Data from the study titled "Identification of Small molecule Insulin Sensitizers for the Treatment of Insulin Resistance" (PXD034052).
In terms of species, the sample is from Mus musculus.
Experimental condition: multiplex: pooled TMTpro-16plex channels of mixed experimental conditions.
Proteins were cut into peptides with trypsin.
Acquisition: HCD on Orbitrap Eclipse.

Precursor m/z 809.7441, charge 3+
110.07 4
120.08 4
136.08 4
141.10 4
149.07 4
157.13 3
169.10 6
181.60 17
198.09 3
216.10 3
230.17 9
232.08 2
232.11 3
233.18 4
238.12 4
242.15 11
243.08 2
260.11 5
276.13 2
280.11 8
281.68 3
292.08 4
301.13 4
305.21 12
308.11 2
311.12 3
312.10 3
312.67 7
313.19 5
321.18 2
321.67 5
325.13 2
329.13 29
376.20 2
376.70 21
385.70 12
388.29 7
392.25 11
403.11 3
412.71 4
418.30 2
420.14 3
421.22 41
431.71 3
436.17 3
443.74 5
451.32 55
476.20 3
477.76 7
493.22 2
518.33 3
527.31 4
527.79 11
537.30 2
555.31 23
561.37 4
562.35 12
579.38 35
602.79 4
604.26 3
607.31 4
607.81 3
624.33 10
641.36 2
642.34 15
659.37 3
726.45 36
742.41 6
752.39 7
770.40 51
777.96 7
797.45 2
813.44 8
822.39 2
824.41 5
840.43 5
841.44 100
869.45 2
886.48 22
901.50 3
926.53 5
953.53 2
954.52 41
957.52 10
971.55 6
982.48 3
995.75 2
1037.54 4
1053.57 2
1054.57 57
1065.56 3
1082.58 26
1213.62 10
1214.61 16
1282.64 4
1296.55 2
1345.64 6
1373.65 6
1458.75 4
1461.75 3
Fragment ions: {"841.44": "b(5)+", "1054.57": "y(6)+", "451.32": "y(1)+", "770.40": "b(4)+", "954.52": "b(6)+", "726.45": "y(3)+", "579.38": "y(2)+", "329.13": "int(C[Carbamidomethyl]PA)", "1082.58": "b(7)+", "555.31": "b(2)+", "886.48": "y(4)+", "1214.61": "y(7)+", "642.34": "b(3)+", "305.21": "whole tag", "562.35": "y(2)-NH3+", "527.79": "y(6)++", "242.15": "int(LQ)", "392.25": "b(1)+", "957.52": "y(5)+", "1213.62": "b(8)+", "624.33": "b(3)-H2O+", "280.11": "int(C[Carbamidomethyl]F-CO)", "813.44": "a(5)+", "752.39": "b(4)-H2O+", "1373.65": "b(9)+", "1345.64": "y(8)+", "742.41": "a(4)+", "169.10": "int(PA)", "443.74": "y(4)++", "824.41": "b(5)-NH3+", "260.11": "int(QM)", "926.53": "a(6)+", "313.19": "int(QAL)", "136.08": "Y immonium", "141.10": "int(PA-CO)", "292.08": "int(MC[Carbamidomethyl])", "1037.54": "y(6)-NH3+", "120.08": "F immonium", "527.31": "a(2)+", "561.37": "y(2)-H2O+", "420.14": "int(QMC[Carbamidomethyl])", "436.17": "int(C[Carbamidomethyl]FQ)", "476.20": "int(PAC[Carbamidomethyl]F)", "198.09": "int(SQ-H2O)", "216.10": "int(SQ)", "607.81": "y(7)++", "281.68": "y(2)-NH3++", "1065.56": "b(7)-NH3+", "604.26": "int(PAC[Carbamidomethyl]FQ)", "232.11": "int(QM-CO)", "276.13": "int(FQ)", "869.45": "y(4)-NH3+", "232.08": "int(AC[Carbamidomethyl])", "537.30": "b(2)-H2O+", "308.11": "int(C[Carbamidomethyl]F)"}
Assignment: [TMTpro]-SYSQALQMC[Carbamidomethyl]PAC[Carbamidomethyl]FQK[TMTpro] - 99%
Mods: a TMTpro tag on the N-terminus, carbamidomethylation on C9, carbamidomethylation on C12 and a TMTpro tag on K15
Calculated monoisotopic mass: 2426.2042 Da
Error: +2.6 ppm
Intensity explained: 75%
Bond coverage: 14 of 14
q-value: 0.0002
Protein: Tetratricopeptide repeat protein 1 (Ttc1, Q91Z38)
Location: 138-152
Protein's organism: Mus musculus
Specificity: one end was not made by the enzyme
Order not shown by the fragments: none